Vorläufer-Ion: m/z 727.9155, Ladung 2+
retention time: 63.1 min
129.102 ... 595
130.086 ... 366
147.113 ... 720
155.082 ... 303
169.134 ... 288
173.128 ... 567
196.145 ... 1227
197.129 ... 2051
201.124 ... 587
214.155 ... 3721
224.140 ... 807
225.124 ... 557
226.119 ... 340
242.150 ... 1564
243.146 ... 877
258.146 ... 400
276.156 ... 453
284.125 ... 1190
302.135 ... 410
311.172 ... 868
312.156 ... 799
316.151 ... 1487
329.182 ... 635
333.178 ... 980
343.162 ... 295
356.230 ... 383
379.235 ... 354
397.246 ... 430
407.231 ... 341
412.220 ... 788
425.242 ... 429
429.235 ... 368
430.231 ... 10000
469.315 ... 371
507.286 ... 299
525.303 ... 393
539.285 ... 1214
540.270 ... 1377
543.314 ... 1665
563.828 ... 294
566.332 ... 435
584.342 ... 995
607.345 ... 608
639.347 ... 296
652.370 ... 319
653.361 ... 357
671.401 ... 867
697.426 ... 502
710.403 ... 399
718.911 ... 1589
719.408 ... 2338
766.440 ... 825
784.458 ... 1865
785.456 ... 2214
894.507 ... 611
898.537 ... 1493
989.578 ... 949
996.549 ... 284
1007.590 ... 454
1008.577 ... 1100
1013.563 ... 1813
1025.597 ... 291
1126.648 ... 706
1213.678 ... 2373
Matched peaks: 129.10 is y1-18, 130.09 is y1-17, 147.11 is y1, 155.08 is internal PG, 173.13 is internal LS-28, 201.12 is internal LS, 214.16 is a2, 224.14 is b2-18, 225.12 is b2-17, 242.15 is b2, 243.15 is internal NK, 258.15 is y2-18, 276.16 is y2, 284.13 is internal PGE, 311.17 is b3-18, 312.16 is b3-17, 316.15 is y3-17, 329.18 is b3, 333.18 is y3, 343.16 is internal DIN, 356.23 is internal INK, 412.22 is y4-18, 425.24 is b4-17, 429.24 is internal LSLD, 430.23 is y4, 469.32 is internal INKL, 507.29 is y9(2+), 525.30 is y5-18, 539.29 is b5-18, 540.27 is b5-17, 543.31 is y5, 563.83 is y10(2+), 607.35 is y11(2+), 652.37 is b6-18, 718.91 is prec-18(2+), 719.41 is prec-17(2+), 785.46 is y7, 894.51 is b8-18, 898.54 is y8, 1007.59 is b9-18, 1008.58 is b9-17, 1013.56 is y9, 1025.60 is b9, 1126.65 is y10, 1213.68 is y11
Peptide candidates:
* QLSLDINKLPGEK 99%
Mods: none; Elemental formula: C64H111N17O21; Calculated monoisotopic mass: 1453.8140 Da; Error: +1.7 ppm; Explained intensity: 80%; Cleavages seen: 10 of 12; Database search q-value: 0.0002; Measured neutral mass: 1453.816 Da; Order taken from the database: Q1-L2, N7-K8

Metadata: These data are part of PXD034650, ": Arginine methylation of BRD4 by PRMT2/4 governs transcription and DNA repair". The sample derives from Homo sapiens. Conditions of this sample: strain: HEK293T; material: Myc-BRD4 immunoprecipitate gel band; genotype: overexpression of Myc-BRD4. Digestion protease: trypsin. The instrument in this experiment was Orbitrap Fusion Lumos; ions were fragmented by HCD.